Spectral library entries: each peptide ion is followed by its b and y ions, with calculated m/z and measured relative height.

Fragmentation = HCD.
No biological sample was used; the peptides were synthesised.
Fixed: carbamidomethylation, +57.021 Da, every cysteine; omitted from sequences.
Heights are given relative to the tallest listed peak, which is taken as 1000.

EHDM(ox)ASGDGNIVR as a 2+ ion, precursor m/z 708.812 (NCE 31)
ion at 175.119, 430 y_1+
ion at 267.109, 970 b_2+
ion at 274.187, 210 y_2+
ion at 382.136, 340 b_3+
ion at 387.271, 40 y_3+
ion at 501.314, 30 y_4+
ion at 529.171, 90 b_4+
ion at 558.336, 650 y_5+
ion at 600.208, 100 b_5+
ion at 644.291, 480 y_12++
ion at 673.363, 130 y_6+
ion at 730.384, 580 y_7+
ion at 817.416, 1000 y_8+
ion at 859.289, 90 b_8+
ion at 888.453, 720 y_9+
ion at 1030.353, 40 b_10+
ion at 1035.489, 360 y_10+
ion at 1150.516, 770 y_11+

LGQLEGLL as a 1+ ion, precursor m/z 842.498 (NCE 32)
ion at 171.113, 130 b_2+
ion at 245.186, 60 y_2+
ion at 299.171, 1000 b_3+
ion at 412.255, 230 b_4+
ion at 541.298, 120 b_5+
ion at 598.320, 160 b_6+
ion at 711.404, 80 b_7+

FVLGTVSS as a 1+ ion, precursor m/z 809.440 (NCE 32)
ion at 193.082, 140 y_2+
ion at 247.144, 1000 b_2+
ion at 292.150, 100 y_3+
ion at 360.228, 170 b_3+
ion at 393.198, 20 y_4+
ion at 417.250, 100 b_4+
ion at 450.219, 40 y_5+
ion at 518.297, 210 b_5+
ion at 563.304, 110 y_6+
ion at 617.366, 40 b_6+
ion at 704.398, 20 b_7+

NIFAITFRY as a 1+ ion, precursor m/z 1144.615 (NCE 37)
ion at 228.134, 960 b_2+
ion at 338.182, 130 y_2+
ion at 375.203, 1000 b_3+
ion at 446.240, 590 b_4+
ion at 485.251, 130 y_3+
ion at 559.324, 80 b_5+
ion at 586.298, 80 y_4+
ion at 963.541, 90 b_8+

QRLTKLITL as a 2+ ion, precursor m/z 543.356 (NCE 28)
ion at 132.102, 50 y_1+
ion at 233.150, 1000 y_2+
ion at 285.167, 60 b_2+
ion at 314.200, 40 b_5++
ion at 346.234, 100 y_3+
ion at 370.742, 340 b_6++
ion at 427.285, 730 b_7++
ion at 459.318, 10 y_4+
ion at 477.808, 510 b_8++
ion at 499.299, 140 b_4+
ion at 587.413, 20 y_5+
ion at 627.394, 340 b_5+
ion at 740.478, 480 b_6+
ion at 801.544, 20 y_7+
ion at 853.562, 720 b_7+
ion at 954.609, 10 b_8+

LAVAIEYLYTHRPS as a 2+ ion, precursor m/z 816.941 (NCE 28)
ion at 185.128, 385 b_2+
ion at 203.103, 231 y_2+
ion at 284.197, 654 b_3+
ion at 355.234, 808 b_4+
ion at 359.204, 269 y_3+
ion at 468.318, 192 b_5+
ion at 496.263, 231 y_4+
ion at 518.764, 77 y_8++
ion at 583.285, 77 y_9++
ion at 597.310, 385 y_5+
ion at 639.828, 154 y_10++
ion at 675.346, 423 y_11++
ion at 715.893, 500 b_12++
ion at 724.880, 461 y_12++
ion at 760.374, 923 y_6+
ion at 873.458, 500 y_7+
ion at 1036.521, 731 y_8+
ion at 1165.564, 1000 y_9+
ion at 1278.648, 423 y_10+
ion at 1349.685, 346 y_11+
ion at 1430.779, 77 b_12+
ion at 1448.753, 38 y_12+

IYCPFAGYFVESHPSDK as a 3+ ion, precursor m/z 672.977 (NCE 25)
ion at 147.113, 10 y_1+
ion at 277.155, 170 b_2+
ion at 437.185, 170 b_3+
ion at 446.225, 90 y_4+
ion at 583.283, 20 y_5+
ion at 633.293, 40 y_11++
ion at 668.812, 60 y_12++
ion at 670.315, 30 y_6+
ion at 742.346, 80 y_13++
ion at 790.873, 1000 y_14++
ion at 799.358, 50 y_7+
ion at 870.888, 700 y_15++
ion at 898.427, 60 y_8+
ion at 952.420, 90 y_16++
ion at 1045.495, 60 y_9+
ion at 1265.580, 60 y_11+
ion at 1336.617, 60 y_12+

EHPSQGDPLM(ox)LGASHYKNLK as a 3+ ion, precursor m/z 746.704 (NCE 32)
ion at 147.113, 110 y_1+
ion at 260.197, 40 y_2+
ion at 267.109, 1000 b_2+
ion at 364.162, 30 b_3+
ion at 374.240, 90 y_3+
ion at 376.154, 30 b_7++
ion at 401.732, 20 y_6++
ion at 424.680, 70 b_8++
ion at 445.248, 30 y_7++
ion at 481.222, 20 b_9++
ion at 502.335, 80 y_4+
ion at 509.277, 60 y_9++
ion at 554.740, 60 b_10++
ion at 565.819, 40 y_10++
ion at 639.337, 60 y_11++
ion at 665.398, 70 y_5+
ion at 695.879, 10 y_12++
ion at 744.406, 260 y_13++
ion at 751.301, 120 b_7+
ion at 802.457, 70 y_6+
ion at 830.430, 50 y_15++
ion at 848.353, 30 b_8+
ion at 889.489, 110 y_7+
ion at 894.459, 40 y_16++
ion at 937.975, 50 y_17++
ion at 960.526, 60 y_8+
ion at 961.437, 60 b_9+
ion at 986.501, 640 y_18++
ion at 1017.548, 200 y_9+
ion at 1108.473, 30 b_10+
ion at 1130.632, 130 y_10+
ion at 1277.667, 40 y_11+
ion at 1487.804, 70 y_13+

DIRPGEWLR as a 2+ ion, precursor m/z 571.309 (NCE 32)
ion at 175.119, 90 y_1+
ion at 229.118, 20 b_2+
ion at 379.203, 20 y_6++
ion at 385.219, 50 b_3+
ion at 457.254, 40 y_7++
ion at 474.282, 40 y_3+
ion at 513.796, 1000 y_8++
ion at 668.336, 40 b_6+
ion at 757.399, 150 y_6+
ion at 854.416, 30 b_7+
ion at 967.500, 20 b_8+

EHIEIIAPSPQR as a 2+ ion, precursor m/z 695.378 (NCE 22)
ion at 267.109, 600 b_2+
ion at 380.193, 500 b_3+
ion at 509.235, 300 b_4+
ion at 584.315, 1000 y_5+
ion at 622.320, 500 b_5+
ion at 630.857, 100 y_11++
ion at 655.352, 900 y_6+
ion at 735.404, 400 b_6+
ion at 768.436, 700 y_7+
ion at 806.441, 400 b_7+
ion at 881.520, 200 y_8+
ion at 1010.563, 400 y_9+
ion at 1123.647, 300 y_10+

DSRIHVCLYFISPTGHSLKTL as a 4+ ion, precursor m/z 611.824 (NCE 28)
ion at 132.102, 400 y_1+
ion at 233.150, 400 y_2+
ion at 305.159, 200 b_5++
ion at 354.693, 300 b_6++
ion at 434.708, 700 b_7++
ion at 477.274, 500 y_9++
ion at 491.250, 700 b_8++
ion at 520.790, 300 y_10++
ion at 561.361, 100 y_5+
ion at 572.782, 1000 b_9++
ion at 577.332, 300 y_11++
ion at 609.310, 500 b_5+
ion at 646.316, 1000 b_10++
ion at 650.867, 400 y_12++
ion at 702.858, 200 b_11++
ion at 708.379, 200 b_6+
ion at 732.398, 400 y_13++
ion at 746.374, 400 b_12++
ion at 755.441, 200 y_7+
ion at 771.732, 100 b_20+++
ion at 788.940, 100 y_14++
ion at 868.956, 100 y_15++
ion at 953.541, 200 y_9+
ion at 1040.573, 200 y_10+

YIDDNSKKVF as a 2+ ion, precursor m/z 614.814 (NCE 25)
ion at 166.086, 130 y_1+
ion at 265.155, 180 y_2+
ion at 277.155, 380 b_2+
ion at 392.182, 110 b_3+
ion at 393.250, 80 y_3+
ion at 419.227, 50 y_7++
ion at 476.740, 330 y_8++
ion at 482.740, 110 b_8++
ion at 507.209, 70 b_4+
ion at 521.345, 40 y_4+
ion at 532.275, 1000 b_9++
ion at 533.282, 280 y_9++
ion at 608.377, 50 y_5+
ion at 621.251, 30 b_5+
ion at 708.284, 20 b_6+
ion at 722.420, 140 y_6+
ion at 836.378, 50 b_7+
ion at 837.446, 180 y_7+
ion at 952.473, 990 y_8+
ion at 964.473, 280 b_8+
ion at 1065.557, 40 y_9+